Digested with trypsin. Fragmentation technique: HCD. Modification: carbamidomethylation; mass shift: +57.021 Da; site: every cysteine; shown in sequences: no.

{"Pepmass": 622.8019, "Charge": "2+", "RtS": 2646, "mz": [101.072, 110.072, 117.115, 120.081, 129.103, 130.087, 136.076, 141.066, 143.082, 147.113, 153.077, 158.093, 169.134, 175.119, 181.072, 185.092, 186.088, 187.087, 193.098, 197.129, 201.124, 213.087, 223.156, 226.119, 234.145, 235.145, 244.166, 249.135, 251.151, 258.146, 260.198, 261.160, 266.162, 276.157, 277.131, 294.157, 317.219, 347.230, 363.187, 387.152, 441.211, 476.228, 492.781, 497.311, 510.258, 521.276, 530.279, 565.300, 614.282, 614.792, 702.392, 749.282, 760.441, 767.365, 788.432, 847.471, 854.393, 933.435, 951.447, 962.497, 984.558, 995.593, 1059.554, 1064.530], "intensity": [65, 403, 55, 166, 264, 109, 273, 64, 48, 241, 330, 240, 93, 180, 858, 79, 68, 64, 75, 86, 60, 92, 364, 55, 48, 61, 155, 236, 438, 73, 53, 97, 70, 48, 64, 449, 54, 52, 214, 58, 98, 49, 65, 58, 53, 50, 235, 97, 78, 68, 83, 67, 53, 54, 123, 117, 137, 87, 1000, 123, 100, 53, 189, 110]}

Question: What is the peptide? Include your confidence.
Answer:
1) (carb)-HLPSSDSMSLK	very strong, 99%

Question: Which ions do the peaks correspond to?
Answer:
- imm(H), 110.072
- y1-H2O, 129.103
- y1-NH3, 130.087
- y1, 147.113
- a1, 153.077
- b1, 181.072
- PS internal, 185.092
- SL internal, 201.124
- y2, 260.198
- a2, 266.162
- b2, 294.157
- y3, 347.230
- PSSD internal, 387.152
- y9^2, 476.228
- y5, 565.300
- precursor-NH3^2, 614.282
- y7, 767.365
- y8, 854.393
- y9-H2O, 933.435
- y9, 951.447
- y10, 1064.530

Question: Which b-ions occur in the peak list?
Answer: b1 and b2.

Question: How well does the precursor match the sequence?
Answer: The calculated m/z comes out at 622.8006, for an error of +2.1 ppm.

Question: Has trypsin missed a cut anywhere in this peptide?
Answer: No.

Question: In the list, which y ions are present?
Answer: y1, y2, y3, y5, y7, y8, y9 and y10.